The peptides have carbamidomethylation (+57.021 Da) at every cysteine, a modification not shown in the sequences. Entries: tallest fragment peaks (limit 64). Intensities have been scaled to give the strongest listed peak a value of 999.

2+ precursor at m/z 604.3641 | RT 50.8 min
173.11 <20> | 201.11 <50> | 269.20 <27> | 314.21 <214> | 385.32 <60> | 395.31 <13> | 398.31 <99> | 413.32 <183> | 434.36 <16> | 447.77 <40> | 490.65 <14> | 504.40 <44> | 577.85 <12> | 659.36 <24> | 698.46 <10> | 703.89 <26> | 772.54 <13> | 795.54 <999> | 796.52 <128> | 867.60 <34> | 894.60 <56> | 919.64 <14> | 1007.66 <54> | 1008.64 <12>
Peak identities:
173.11  a2+
201.11  b2+
314.21  b3+
385.32  a4+
395.31  b4-H2O+
398.31  y8++
413.32  b4+
447.77  y9++
504.40  y10++
698.46  y7+
795.54  y8+
796.52  y8+ isotope
894.60  y9+
1007.66  y10+
1008.64  y10+ isotope
First choice: SILVPNPGAIAR
Confidence: 90%
Mods: none
Formula: C54H94N16O15
Monoisotopic mass: 1206.7085 Da
Bonds covered: 4 of 11
Protein: SPRY domain-containing SOCS box protein (S5RAK9)
Position in protein: 113-124
Observed mass: 1206.714 Da
Order taken from the database: S1-I2, N6-R12

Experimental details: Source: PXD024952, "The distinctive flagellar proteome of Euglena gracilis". organism=Euglena gracilis. Proteomic study of the flagella and pellicle of the photosynthetic protist Euglena gracilis. Isolated flagellar and pellicle fractions were each compared with whole cell lysate, three replicates each, to find proteins enriched in each fraction. The protein sample was treated with trypsin for digestion. Acquired on LTQ Orbitrap Velos with CID. Fragment tolerance: 0.5 m/z.